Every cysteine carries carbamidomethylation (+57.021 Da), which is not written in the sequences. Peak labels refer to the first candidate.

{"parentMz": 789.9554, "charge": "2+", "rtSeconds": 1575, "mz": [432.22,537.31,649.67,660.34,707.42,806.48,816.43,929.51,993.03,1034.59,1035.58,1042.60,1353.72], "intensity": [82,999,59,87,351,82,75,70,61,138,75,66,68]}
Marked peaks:
mz,ion
432.22,internal-LGNF
537.31,y5
660.34,b6
707.42,y7
806.48,y8
929.51,b9
1034.59,y10
1042.60,b10
What it could be:
1. LLGNFDLVGIPPAPR	fairly high, 90%
Molecular formula: C74H119N19O19
Monoisotopic mass: 1577.8930 Da
Precursor error: +2.1 ppm
Intensity explained: 85%
Bonds covered: 6 of 14
Residues whose order the peaks leave open: L1-F5, P11-R15

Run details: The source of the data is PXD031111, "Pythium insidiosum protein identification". Source species: Pythium sp. PV So7. Protease used: trypsin. Instrument for these spectra: Bruker Daltonics micrOTOF series.